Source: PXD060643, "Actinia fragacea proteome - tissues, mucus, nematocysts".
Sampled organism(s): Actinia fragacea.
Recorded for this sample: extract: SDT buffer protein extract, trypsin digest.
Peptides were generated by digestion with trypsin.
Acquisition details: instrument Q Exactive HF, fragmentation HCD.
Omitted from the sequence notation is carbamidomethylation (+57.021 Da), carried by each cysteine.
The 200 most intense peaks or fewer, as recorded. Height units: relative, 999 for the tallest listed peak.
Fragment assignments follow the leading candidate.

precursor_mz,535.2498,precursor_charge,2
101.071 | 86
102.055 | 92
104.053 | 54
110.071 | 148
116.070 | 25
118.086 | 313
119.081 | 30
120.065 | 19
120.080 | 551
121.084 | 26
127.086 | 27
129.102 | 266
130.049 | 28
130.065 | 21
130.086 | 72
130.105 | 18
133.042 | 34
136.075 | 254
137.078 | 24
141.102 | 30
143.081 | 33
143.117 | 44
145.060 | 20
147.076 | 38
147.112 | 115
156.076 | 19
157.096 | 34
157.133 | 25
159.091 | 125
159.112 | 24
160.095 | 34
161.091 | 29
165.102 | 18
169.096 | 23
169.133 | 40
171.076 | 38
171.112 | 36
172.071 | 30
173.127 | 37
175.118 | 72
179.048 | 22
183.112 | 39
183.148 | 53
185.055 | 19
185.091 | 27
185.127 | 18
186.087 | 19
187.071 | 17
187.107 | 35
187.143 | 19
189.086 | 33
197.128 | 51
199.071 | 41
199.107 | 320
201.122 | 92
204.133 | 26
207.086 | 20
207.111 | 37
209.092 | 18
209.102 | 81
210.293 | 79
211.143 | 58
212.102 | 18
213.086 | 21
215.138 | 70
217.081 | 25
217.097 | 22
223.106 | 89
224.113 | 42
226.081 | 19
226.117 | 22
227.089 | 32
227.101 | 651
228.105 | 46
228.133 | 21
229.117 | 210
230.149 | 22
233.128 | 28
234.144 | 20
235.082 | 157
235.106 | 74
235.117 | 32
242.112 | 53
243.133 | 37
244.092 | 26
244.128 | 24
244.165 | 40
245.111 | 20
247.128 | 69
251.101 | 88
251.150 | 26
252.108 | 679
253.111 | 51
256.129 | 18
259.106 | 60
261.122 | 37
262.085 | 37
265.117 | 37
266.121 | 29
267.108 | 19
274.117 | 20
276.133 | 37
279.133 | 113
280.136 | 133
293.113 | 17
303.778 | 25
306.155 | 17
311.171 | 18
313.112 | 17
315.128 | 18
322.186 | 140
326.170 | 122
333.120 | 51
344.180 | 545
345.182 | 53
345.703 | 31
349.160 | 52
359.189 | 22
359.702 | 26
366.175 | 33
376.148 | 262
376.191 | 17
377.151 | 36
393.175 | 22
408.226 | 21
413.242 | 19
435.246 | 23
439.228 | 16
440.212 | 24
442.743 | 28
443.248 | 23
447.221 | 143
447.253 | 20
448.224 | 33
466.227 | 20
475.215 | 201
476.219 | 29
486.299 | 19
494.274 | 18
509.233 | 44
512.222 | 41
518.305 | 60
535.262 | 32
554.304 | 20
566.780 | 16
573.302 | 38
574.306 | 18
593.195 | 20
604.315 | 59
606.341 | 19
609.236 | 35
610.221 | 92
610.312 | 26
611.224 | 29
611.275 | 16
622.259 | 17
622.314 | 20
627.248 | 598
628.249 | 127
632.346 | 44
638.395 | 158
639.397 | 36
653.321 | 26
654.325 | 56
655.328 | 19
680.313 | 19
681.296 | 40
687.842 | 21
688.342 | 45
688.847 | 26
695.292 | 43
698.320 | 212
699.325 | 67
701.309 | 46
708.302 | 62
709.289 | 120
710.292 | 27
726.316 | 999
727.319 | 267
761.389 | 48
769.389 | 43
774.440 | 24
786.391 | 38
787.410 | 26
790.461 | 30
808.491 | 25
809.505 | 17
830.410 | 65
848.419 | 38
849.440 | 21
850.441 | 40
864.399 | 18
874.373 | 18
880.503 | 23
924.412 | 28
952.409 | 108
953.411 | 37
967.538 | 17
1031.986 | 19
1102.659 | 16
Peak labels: y1 +V = 118.086, y2 +E = 247.128, y3 +P = 344.180, b2 +NH = 252.108, b3 +P = 349.160, b4 +Y = 512.222, b5 +D = 627.248, b6 +V = 726.316, b8 +PE = 952.409, y2-H2O = 229.117, y3-H2O = 326.170, b2-NH3 = 235.082, b5-H2O = 609.236, b5-NH3 = 610.221, b6-H2O = 708.302, b6-NH3 = 709.289, a2 = 224.113, a6 = 698.320, a8 = 924.412, internal-VP-CO = 169.133, internal-VP = 197.128, internal-PE-CO = 199.107, internal-PE-H2O = 209.092, internal-PE = 227.101, internal-PY-CO = 233.128, internal-HP = 235.117, internal-PY = 261.122, internal-PYD = 376.148, internal-PYDV = 475.215, internal-PYDVPE = 701.309, Imm-E = 102.055, Imm-H = 110.071, Imm-Y = 136.075, Imm-Y M+1 = 137.078, internal-PE M+1 = 228.105, b2 M+1 = 253.111, y3 M+1 = 345.182, internal-PYD M+1 = 377.151, internal-PYDV M+1 = 476.219, b5-NH3 M+1 = 611.224, b5 M+1 = 628.249, a6 M+1 = 699.325, b6-NH3 M+1 = 710.292, b6 M+1 = 727.319, b8 M+1 = 953.411
Candidate: NHPYDVPEV
Confidence in the match: 0.99
Modifications: none; Elemental formula: C48H68N12O16; Calculated monoisotopic mass: 1068.4876 Da; Precursor mass error: -2.4 ppm; Explained intensity: 54%; Bonds covered: 7 of 8; Measured neutral mass: 1068.485 Da